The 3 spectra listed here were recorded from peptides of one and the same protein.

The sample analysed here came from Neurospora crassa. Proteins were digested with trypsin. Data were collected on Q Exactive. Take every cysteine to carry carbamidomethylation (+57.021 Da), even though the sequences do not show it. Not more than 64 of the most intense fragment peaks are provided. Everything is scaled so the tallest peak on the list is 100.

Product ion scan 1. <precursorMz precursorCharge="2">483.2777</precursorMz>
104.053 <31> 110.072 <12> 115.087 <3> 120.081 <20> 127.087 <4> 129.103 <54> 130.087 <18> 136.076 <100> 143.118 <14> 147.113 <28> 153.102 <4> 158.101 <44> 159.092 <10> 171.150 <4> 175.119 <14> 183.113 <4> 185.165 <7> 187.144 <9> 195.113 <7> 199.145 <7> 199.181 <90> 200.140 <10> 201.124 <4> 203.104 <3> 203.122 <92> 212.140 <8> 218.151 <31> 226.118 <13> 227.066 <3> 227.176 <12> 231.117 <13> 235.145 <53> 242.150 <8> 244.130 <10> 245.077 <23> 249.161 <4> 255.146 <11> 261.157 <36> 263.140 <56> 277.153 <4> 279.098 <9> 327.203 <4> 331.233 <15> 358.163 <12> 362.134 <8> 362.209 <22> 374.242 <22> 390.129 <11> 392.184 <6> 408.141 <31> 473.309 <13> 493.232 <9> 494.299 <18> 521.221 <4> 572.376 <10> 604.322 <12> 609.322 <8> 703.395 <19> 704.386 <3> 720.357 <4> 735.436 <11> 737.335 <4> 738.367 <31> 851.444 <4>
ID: MVYVVLNK
Certainty: very strong, 99%
Runners-up: nothing close
Ion assignments: 147.113 is y1 +K; 261.157 is y2 +N; 374.242 is y3 +L; 473.309 is y4 +V; 572.376 is y5 +V; 735.436 is y6 +Y; 231.117 is b2 +MV; 129.103 is y1-18; 130.087 is y1-17; 244.130 is y2-17; 203.122 is a2; 327.203 is internal-VLN; 362.209 is internal-VYV; 104.053 is imm M; 136.076 is imm Y

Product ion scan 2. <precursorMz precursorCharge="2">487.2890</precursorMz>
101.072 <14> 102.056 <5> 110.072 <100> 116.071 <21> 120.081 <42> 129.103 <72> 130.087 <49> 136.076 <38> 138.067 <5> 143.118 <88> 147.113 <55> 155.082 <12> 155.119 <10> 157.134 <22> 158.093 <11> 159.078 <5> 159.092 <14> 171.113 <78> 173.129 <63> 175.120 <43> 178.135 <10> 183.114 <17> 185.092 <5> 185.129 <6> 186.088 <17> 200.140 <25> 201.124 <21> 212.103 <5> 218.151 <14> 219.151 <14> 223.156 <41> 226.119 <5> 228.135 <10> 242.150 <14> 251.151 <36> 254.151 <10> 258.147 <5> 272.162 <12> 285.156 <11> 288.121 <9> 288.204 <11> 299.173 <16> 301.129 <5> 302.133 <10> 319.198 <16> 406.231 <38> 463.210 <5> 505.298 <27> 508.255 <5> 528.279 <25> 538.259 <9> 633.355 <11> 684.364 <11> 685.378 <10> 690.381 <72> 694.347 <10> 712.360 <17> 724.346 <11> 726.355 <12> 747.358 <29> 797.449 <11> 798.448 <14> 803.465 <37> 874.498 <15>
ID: VALGQVSTAK
Certainty: very strong, 99%
Runners-up: nothing close
Ion assignments: 147.113 is y1 +K; 218.151 is y2 +A; 319.198 is y3 +T; 406.231 is y4 +S; 505.298 is y5 +V; 633.355 is y6 +Q; 690.381 is y7 +G; 803.465 is y8 +L; 874.498 is y9 +A; 171.113 is b2 +VA; 129.103 is y1-18; 130.087 is y1-17; 200.140 is y2-18; 201.124 is y2-17; 143.118 is a2; 242.150 is internal-ALG; 285.156 is internal-GQV; 299.173 is internal-LGQ; 101.072 is imm Q

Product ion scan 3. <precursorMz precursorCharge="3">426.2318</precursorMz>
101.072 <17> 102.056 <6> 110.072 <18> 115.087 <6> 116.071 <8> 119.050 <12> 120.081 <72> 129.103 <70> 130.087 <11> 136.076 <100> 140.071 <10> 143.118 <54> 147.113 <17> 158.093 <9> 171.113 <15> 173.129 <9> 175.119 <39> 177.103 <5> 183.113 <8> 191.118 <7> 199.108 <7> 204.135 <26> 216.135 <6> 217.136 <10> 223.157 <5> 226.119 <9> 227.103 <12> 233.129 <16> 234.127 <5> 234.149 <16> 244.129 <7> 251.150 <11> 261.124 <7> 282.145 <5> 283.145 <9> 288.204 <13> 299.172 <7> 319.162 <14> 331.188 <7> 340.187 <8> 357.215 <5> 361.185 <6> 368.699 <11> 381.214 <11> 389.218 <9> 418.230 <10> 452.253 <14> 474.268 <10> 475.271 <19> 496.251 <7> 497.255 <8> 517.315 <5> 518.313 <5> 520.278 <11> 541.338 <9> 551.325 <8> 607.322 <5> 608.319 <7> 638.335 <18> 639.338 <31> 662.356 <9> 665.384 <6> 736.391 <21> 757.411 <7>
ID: YDKIPEIVDGK
Certainty: very strong, 99%
Runners-up: nothing close
Ion assignments: 147.113 is y1 +K; 204.135 is y2 +G; 319.162 is y3 +D; 418.230 is y4 +V; 757.411 is y7 +PEI; 520.278 is b4; 129.103 is y1-18; 130.087 is y1-17; 340.187 is internal-IPE; 357.215 is internal-DKI; 102.056 is imm E; 136.076 is imm Y

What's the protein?
Nucleolar GTP-binding protein 1 (NCU05289, Q7S908).

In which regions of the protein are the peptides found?
VALGQVSTAK (91-100), MVYVVLNK (280-287), YDKIPEIVDGK (433-443).

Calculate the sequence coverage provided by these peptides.
The protein has 666 residues and they cover 29 of them (4%).